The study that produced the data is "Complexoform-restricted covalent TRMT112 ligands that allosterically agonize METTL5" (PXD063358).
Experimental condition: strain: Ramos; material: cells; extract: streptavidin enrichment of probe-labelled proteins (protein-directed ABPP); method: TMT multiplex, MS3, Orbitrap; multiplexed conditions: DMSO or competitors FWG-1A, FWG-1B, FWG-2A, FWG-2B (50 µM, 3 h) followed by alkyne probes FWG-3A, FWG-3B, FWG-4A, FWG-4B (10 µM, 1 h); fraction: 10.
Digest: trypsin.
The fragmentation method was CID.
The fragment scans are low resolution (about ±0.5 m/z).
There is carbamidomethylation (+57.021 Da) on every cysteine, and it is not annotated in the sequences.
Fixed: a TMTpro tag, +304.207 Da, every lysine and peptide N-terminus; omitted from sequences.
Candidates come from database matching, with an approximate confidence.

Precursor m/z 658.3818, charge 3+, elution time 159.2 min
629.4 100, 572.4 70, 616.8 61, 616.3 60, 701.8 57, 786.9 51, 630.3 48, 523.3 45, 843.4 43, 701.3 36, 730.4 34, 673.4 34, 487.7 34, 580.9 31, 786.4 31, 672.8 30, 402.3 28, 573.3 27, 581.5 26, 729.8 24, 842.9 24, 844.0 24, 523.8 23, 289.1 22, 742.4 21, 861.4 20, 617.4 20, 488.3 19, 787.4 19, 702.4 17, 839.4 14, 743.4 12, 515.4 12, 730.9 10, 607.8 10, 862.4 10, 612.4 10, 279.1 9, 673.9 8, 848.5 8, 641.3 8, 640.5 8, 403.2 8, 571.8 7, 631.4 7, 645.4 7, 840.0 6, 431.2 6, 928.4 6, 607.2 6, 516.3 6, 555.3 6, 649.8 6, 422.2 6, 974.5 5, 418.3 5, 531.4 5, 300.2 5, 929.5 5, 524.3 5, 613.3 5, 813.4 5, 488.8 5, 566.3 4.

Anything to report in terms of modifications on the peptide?
No, none to report.

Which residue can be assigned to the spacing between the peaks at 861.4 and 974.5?
The two peaks differ by 113.1; this matches leucine or isoleucine (L/I), residue mass 113.1.

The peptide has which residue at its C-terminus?
Arginine (R)

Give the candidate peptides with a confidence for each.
{"LLNSELADALGGLLNR": "confident"}

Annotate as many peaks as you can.
289.1 [y2], 402.3 [y3], 403.2 [y3 isotope], 418.3 [b1], 515.4 [y4], 531.4 [b2], 555.3 [y5-NH3], 571.8 [b8-H2O++], 572.4 [y5], 573.3 [y5 isotope], 580.9 [b8++], 612.4 [y6-NH3 or y12-H2O++], 616.8 [b9++], 629.4 [y6], 630.3 [y6 isotope], 645.4 [b3], 673.4 [b10++], 701.8 [b11++], 730.4 [b12++], 742.4 [y7], 743.4 [y7 isotope], 786.9 [b13++], 813.4 [y8], 842.9 [b14++], 861.4 [b5], 862.4 [b5 isotope], 928.4 [y9], 974.5 [b6]

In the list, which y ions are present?
y2, y3, y4, y5, y6, y7, y8 and y9.

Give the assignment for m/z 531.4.
Identity of m/z 531.4: b2 - the first 2 residues (LL), charge 1+.

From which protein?
Methionine--tRNA ligase, mitochondrial (MARS2, Q96GW9), residues 394 to 409.

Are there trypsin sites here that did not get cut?
Missed cleavages: none.